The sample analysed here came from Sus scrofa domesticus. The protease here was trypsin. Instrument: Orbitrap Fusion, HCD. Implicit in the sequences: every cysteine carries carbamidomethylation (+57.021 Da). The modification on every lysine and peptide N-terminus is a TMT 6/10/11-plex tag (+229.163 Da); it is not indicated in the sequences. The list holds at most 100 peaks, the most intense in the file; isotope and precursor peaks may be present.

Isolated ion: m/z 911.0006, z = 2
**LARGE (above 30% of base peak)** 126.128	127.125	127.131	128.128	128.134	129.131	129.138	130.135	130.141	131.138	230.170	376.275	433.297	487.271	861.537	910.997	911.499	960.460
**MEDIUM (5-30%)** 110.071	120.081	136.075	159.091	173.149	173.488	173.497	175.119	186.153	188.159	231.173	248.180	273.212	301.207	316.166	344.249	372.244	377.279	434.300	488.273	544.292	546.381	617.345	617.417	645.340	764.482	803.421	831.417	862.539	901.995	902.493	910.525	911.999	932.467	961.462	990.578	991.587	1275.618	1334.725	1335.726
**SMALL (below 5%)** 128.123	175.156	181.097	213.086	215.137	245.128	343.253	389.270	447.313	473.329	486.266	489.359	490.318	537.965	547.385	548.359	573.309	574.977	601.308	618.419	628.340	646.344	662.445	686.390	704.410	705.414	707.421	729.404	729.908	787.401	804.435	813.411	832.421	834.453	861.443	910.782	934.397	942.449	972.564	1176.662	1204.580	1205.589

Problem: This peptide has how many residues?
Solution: 13 amino acid residues.

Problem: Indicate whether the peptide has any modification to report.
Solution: No reportable modification.

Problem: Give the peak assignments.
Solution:
ion	m/z
y1 +K	376.275
y2 +G	433.297
y3 +L	546.381
y4 +A	617.417
y5 +F	764.482
y6 +P	861.537
y7 +E	990.578
y8 +W	1176.662
y10 +GT	1334.725
b1 +A	301.207
b2 +A	372.244
b3 +D	487.271
b4 +G	544.292
b5 +T	645.340
b6 +W	831.417
b7 +E	960.460
b9 +PF	1204.580
b10 +A	1275.618
y7-H2O	972.564
b6-H2O	813.411
b7-H2O	942.449
a1	273.212
a2	344.249
a5	617.345
a6	803.421
a7	932.467
precursor-H2O(2+)	901.995
precursor-NH3(2+)	902.493
precursor(2+)	910.997
PF internal	245.128
PFA internal	316.166
Imm-F	120.081
Imm-W	159.091
tag ion	230.170
tag reporter	126.128
tag reporter	127.125
tag reporter	127.131
tag reporter	128.123
tag reporter	128.128
tag reporter	128.134
tag reporter	129.131
tag reporter	129.138
tag reporter	130.135
tag reporter	130.141
tag reporter	131.138
tag ion iso1	231.173
y1 iso1	377.279
y2 iso1	434.300
b3 iso1	488.273
y3 iso1	547.385
y4 iso1	618.419
b5 iso1	646.344
b6 iso1	832.421
y6 iso1	862.539
precursor(2+) iso1	911.499
precursor(2+) iso2	911.999
b7 iso1	961.462
y7 iso1	991.587
b9 iso1	1205.589
y10 iso1	1335.726

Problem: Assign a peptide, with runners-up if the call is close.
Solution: AADGTWEPFALGK 99%

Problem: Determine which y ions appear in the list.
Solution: y1, y2, y3, y4, y5, y6, y7, y8 and y10.

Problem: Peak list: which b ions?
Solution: b1, b2, b3, b4, b5, b6, b7, b9 and b10.

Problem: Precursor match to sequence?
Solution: Theoretical m/z 911.0010; mass error -0.4 ppm.